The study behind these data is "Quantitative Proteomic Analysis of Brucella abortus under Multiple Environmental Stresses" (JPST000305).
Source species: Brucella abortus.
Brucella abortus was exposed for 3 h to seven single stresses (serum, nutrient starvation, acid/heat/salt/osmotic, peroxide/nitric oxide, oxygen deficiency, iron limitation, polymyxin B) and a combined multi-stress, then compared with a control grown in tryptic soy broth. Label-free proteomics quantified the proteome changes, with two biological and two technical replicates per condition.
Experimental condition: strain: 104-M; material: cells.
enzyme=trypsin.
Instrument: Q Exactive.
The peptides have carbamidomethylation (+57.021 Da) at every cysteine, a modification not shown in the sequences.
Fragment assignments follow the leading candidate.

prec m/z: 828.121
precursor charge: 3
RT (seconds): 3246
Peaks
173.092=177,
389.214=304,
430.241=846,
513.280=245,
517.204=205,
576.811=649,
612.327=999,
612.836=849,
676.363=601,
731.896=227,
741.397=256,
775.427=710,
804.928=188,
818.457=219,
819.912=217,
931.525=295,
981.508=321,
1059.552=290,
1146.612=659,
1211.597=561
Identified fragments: 389.214 = y4, 517.204 = b4, 576.811 = b10^2, 612.327 = b11^2, 676.363 = y7, 731.896 = b14-H2O^2, 775.427 = y8, 804.928 = b16^2, 931.525 = y10, 1146.612 = y13
Rank 1: YTDHLGRPIVAISGAGVVSSLGQGK - probable
PTMs: none
Molecular formula: C109H180N32O34
Calculated monoisotopic mass: 2481.3340 Da
Protein's organism: Brucella abortus
Neutral mass: 2481.341 Da